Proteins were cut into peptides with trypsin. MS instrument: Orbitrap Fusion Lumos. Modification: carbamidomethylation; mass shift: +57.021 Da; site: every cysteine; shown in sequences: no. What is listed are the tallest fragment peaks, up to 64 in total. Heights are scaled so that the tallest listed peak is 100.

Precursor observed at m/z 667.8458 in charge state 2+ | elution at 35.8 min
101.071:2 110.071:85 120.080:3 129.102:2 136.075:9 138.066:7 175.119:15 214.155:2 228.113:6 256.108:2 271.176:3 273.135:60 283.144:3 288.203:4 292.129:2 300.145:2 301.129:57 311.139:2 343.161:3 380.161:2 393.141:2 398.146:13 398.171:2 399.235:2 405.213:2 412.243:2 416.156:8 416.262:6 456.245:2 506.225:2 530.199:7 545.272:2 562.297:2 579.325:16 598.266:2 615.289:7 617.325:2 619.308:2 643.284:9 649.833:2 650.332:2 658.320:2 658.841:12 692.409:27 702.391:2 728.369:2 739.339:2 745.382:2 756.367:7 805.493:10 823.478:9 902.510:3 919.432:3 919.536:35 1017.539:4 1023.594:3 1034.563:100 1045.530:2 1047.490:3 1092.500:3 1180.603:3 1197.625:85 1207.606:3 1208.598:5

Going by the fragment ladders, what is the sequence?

The precursor ion (m/z 667.8458, charge 2+) has a neutral mass of 1333.677 Da.

The y ladder begins at 19.018 (water plus a proton) and is read from the C-terminus:
y1 175.119: +156.101 = R
y2 288.203: +113.084 = L/I
y3 416.262: +128.059 = Q
y4 579.325: +163.063 = Y
y5 692.409: +113.084 = L/I
y6 805.493: +113.084 = L/I
y7 919.536: +114.043 = N
y8 1034.563: +115.027 = D
y9 1197.625: +163.062 = Y
From the last y ion to the intact peptide (MH+): 137.06 = H

Reading the b ions from the N-terminus, with a proton (1.007) as the start:
b2 301.129: +300.122 = possibly H + Y, or N + W (order not shown)
b3 416.156: +115.027 = D
b4 530.199: +114.043 = N
b5 643.284: +113.085 = L/I
b6 756.367: +113.083 = L/I
b7 919.432: +163.065 = Y
b8 1047.490: +128.058 = Q
Beyond the last b ion, up to the whole peptide (MH+, less water): 269.18 = possibly L/I + R (order not shown)

For the matched peptide, HYDNILYQIR, the calculated mass is 1333.678 Da. Note that the steps do not separate L from I.

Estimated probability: 99%
Interpreted peaks: Q immonium 101.071, H immonium 110.071, Y immonium 136.075, y1 175.119, y2-NH3 271.176, a2 273.135, y2 288.203, internal YQ 292.129, b2 301.129, internal DNI 343.161, internal YDN 393.141, b3-H2O 398.146, y3-NH3 399.235, internal LYQ 405.213, b3 416.156, y3 416.262, internal DNIL 456.245, internal YDNI 506.225, b4 530.199, y4-NH3 562.297, y4 579.325, a5 615.289, b5 643.284, p-H2O++ 658.841, y5 692.409, a6 728.369, b6-NH3 739.339, b6 756.367, y6 805.493, y7-NH3 902.510, b7 919.432, y7 919.536, y8-NH3 1017.539, y8 1034.563, b8 1047.490, y9-NH3 1180.603, y9 1197.625